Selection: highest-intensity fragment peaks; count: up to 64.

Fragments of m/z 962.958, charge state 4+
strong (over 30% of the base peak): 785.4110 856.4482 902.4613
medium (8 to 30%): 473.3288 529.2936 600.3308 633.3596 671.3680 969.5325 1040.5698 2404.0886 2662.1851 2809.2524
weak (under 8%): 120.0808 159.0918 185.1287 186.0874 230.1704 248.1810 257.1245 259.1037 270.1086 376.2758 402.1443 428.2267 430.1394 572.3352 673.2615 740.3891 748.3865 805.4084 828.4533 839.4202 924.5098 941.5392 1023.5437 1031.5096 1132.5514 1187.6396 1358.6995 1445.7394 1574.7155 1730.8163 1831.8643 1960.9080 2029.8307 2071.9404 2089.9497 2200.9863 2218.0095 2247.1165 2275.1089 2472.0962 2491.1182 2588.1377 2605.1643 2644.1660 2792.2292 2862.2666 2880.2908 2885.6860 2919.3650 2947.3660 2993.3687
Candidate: [TMT6plex]-GGGQAANALAFGNSWQEETRPGC[Carbamidomethyl]GATEPGDC[Carbamidomethyl]PK[TMT6plex] [confident]
PTMs: a TMT 6/10/11-plex tag on the N-terminus, carbamidomethylation on C23, carbamidomethylation on C31 and a TMT 6/10/11-plex tag on K33; Formula: C156[13C]8H252N46[15N]2O55S2; Calculated monoisotopic mass: 3847.8048 Da; Matched intensity: 97%; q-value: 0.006; From protein: IgGFc-binding protein (FCGBP, Q9Y6R7); Position in protein: 1018-1050; Protein's organism: Homo sapiens; Stretches of unproven order: G1-Q4, P21-A25
Fragment ions:
immonium F 120.0808
immonium W 159.0918
int. AL 185.1287
int. GQ 186.0874
whole tag 230.1704
int. GQA 257.1245
int. GNS 259.1037
int. PGD 270.1086
y1 376.2758
int. PGDC[Carbamidomethyl] 430.1394
y2 473.3288
b4 529.2936
a5 572.3352
b5 600.3308
y3 633.3596
b6 671.3680
y4 748.3865
b7 785.4110
y5 805.4084
a8 828.4533
b8-NH3 839.4202
b8 856.4482
y6 902.4613
a9 941.5392
b9 969.5325
b10-NH3 1023.5437
y7 1031.5096
b10 1040.5698
y8 1132.5514
b11 1187.6396
b13 1358.6995
b14 1445.7394
y13 1574.7155
y14 1730.8163
y15 1831.8643
y16 1960.9080
y17-H2O 2071.9404
y17 2089.9497
y18-NH3 2200.9863
y18 2218.0095
a20 2247.1165
b20 2275.1089
y19 2404.0886
y20 2491.1182
y21-NH3 2588.1377
y21 2605.1643
y22-H2O 2644.1660
y22 2662.1851
y23-NH3 2792.2292
y23 2809.2524
y24-H2O 2862.2666
y24 2880.2908
a27 2919.3650
b27 2947.3660
y25 2993.3687

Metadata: In terms of species, the sample is from Homo sapiens. Pilot study mapping proteome and phosphoproteome changes in Barrett's esophagus lesions versus paired adjacent normal squamous tissue and biopsies from non-Barrett's patients. Two cohorts of ten biopsies each (discovery, deeply fractionated; validation, shallow) were TMT-multiplexed, with phosphopeptide enrichment. The sample: material: esophageal biopsy; multiplexed: Barrett's esophagus, paired adjacent normal and non-Barrett's control biopsies. Protein digestion was performed with trypsin. The instrument was Q Exactive HF-X. Peaks come from MaxQuant's processed lists, in which most multiply charged fragments are given as 1+.